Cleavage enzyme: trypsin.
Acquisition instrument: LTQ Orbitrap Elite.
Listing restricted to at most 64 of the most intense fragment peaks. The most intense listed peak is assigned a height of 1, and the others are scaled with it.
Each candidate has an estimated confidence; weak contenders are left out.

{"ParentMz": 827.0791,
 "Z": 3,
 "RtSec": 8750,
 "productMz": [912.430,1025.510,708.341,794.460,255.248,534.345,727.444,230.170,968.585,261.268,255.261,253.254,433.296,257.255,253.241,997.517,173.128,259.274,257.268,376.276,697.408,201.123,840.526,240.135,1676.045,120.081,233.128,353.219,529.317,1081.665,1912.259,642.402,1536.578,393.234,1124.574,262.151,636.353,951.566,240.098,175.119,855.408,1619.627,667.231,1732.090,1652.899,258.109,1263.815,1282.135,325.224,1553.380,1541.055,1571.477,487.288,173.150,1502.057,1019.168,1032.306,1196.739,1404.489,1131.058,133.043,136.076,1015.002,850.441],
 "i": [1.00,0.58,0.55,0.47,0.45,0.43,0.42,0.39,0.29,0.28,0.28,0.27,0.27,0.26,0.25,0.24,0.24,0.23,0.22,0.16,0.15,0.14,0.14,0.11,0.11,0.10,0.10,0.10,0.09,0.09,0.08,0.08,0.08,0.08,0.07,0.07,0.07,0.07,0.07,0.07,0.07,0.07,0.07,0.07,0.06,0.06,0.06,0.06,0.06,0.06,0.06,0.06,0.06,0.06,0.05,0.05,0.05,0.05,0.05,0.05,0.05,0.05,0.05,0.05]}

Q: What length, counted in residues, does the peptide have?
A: A total of 18 residues.

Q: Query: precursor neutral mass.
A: Neutral mass: 2478.215 Da; formula: (m/z − 1.00728) × 3.

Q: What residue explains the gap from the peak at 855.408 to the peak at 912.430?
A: The gap comes to 57.022. The residue that fits is glycine (G), residue mass 57.021.

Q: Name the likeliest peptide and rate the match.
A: (tmt)-YAEDFGLVAESC(cam)NPYTGK(tmt) (0.99)

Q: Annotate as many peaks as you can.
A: b6 = 912.430, b7 = 1025.510, b4 = 708.341, y5 = 794.460, y3 = 534.345, whole tag = 230.170, y2 = 433.296, a7 = 997.517, y1 = 376.276, y4 = 697.408, imm F = 120.081, b1 = 393.234, b8 = 1124.574, b5 = 855.408, imm C(cam) = 133.043, imm Y = 136.076

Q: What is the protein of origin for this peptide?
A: Dipeptidyl peptidase 1 (MGAL_10B025597, A0A8B6HD04), residues 304 to 321.